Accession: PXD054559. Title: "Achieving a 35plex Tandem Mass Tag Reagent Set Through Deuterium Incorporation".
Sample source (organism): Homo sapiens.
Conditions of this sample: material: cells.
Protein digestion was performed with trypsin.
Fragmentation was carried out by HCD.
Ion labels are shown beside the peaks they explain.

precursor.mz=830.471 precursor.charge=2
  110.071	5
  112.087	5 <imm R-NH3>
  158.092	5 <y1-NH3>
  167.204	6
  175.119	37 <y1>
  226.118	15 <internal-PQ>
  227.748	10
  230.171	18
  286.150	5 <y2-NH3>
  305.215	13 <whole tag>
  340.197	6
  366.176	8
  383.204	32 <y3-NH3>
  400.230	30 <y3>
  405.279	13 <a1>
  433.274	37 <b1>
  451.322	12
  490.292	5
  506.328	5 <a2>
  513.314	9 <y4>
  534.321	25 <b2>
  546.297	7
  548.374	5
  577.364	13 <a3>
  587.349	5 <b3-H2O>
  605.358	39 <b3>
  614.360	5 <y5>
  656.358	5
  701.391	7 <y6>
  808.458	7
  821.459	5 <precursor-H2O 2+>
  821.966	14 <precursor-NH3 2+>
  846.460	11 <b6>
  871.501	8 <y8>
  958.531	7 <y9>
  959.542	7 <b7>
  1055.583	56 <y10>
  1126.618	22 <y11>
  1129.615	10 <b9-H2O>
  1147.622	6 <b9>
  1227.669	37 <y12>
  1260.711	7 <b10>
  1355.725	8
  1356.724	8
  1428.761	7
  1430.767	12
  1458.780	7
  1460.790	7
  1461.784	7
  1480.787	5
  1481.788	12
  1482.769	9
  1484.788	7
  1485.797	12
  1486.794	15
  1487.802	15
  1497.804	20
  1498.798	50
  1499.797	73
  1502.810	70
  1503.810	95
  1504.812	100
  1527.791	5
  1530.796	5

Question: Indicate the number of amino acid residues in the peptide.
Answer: The peptide has 13 residues.

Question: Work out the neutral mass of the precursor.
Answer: Using (m/z − 1.00728) × 2, the mass is 1658.927 Da.

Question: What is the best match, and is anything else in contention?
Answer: [+304.2071]-QTAPSGLSTLPQR, 99%

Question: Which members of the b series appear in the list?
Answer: b1, b2, b3, b6, b7, b9 and b10.

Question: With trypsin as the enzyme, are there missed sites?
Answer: The peptide contains none.

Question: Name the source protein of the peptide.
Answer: Aurora kinase B (AURKB, Q96GD4), residues 15 to 27.